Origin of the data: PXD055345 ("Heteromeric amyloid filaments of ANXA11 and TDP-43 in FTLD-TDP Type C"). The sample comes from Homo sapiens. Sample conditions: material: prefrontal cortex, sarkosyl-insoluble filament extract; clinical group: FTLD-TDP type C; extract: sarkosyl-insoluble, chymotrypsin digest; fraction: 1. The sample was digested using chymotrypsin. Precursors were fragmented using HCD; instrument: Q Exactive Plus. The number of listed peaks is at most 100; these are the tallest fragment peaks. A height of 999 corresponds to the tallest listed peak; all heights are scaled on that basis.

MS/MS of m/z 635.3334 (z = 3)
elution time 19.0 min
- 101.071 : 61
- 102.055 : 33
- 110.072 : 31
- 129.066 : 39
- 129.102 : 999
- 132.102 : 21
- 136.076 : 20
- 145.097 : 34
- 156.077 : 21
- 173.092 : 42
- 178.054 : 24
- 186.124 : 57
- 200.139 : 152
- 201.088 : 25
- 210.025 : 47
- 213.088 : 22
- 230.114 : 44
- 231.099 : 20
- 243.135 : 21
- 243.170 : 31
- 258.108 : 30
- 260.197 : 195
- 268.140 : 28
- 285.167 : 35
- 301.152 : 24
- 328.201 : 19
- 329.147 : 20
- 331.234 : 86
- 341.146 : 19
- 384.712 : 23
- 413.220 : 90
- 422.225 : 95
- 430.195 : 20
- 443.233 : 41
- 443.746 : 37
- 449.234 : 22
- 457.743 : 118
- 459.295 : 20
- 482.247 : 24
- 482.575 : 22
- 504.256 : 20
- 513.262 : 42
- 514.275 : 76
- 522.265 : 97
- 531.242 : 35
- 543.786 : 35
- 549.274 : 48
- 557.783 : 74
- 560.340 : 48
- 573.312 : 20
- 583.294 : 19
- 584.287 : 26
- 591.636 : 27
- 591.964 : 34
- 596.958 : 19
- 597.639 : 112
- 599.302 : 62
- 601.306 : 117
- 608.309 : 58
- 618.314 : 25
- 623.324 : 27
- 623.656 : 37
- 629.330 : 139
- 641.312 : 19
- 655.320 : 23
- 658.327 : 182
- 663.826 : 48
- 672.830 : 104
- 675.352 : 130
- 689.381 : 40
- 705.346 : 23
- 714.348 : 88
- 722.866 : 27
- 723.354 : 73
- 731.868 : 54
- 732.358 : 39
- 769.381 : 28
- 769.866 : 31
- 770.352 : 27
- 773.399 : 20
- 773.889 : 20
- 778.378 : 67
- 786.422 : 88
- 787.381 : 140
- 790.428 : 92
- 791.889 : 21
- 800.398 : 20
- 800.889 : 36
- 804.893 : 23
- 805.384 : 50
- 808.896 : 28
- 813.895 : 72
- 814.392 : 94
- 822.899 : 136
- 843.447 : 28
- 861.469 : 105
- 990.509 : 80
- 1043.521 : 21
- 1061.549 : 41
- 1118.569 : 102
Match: QRASASGKGAEATETQAKL
Reliability: 95%
Molecular formula: C77H134N26O30 | Monoisotopic mass: 1902.9759 Da | Error: +1.3 ppm | Backbone bonds with an ion: 16 of 18 | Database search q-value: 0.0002 | Species: Homo sapiens | Measured neutral mass: 1902.978 Da | Order not fixed by the main ion series: Q1-R2, A3-S4
Peaks accounted for: 101.071 -> a1, 102.055 -> Imm-E, 129.066 -> GA internal, 132.102 -> y1, 145.097 -> AT-CO internal, 173.092 -> AT internal, 186.124 -> GK internal, 200.139 -> AK internal, 201.088 -> AE internal, 213.088 -> TE-H2O internal, 230.114 -> TQ internal, 231.099 -> TE internal, 243.170 -> y2-NH3, 258.108 -> GAE internal, 260.197 -> y2, 268.140 -> b2-NH3, 285.167 -> b2, 301.152 -> TQA internal, 329.147 -> GAEA internal, 331.234 -> y3, 384.712 -> b8-H2O 2+, 413.220 -> b9-H2O 2+, 422.225 -> b9 2+, 430.195 -> ETQA internal, 443.233 -> b4, 449.234 -> b10-NH3 2+, 457.743 -> b10 2+, 459.295 -> y4, 513.262 -> b11-H2O 2+, 514.275 -> b5, 522.265 -> b11 2+, 549.274 -> b12-NH3 2+, 557.783 -> b12 2+, 560.340 -> y5, 573.312 -> a6, 583.294 -> b6-H2O, 599.302 -> b13-H2O 2+, 601.306 -> b6, 608.309 -> b13 2+, 629.330 -> p-H2O 3+, 658.327 -> b7, 663.826 -> b14-H2O 2+, 672.830 -> b14 2+, 689.381 -> y6, 714.348 -> b15-H2O 2+, 722.866 -> y15-NH3 2+, 723.354 -> b15 2+, 773.399 -> y7-NH3, 778.378 -> b16-H2O 2+, 786.422 -> b8, 787.381 -> b16 2+, 790.428 -> y7, 813.895 -> b17-H2O 2+, 814.392 -> b17-NH3 2+, 822.899 -> b17 2+, 843.447 -> b9, 861.469 -> y8, 990.509 -> y9, 1043.521 -> b11, 1061.549 -> y10, 1118.569 -> y11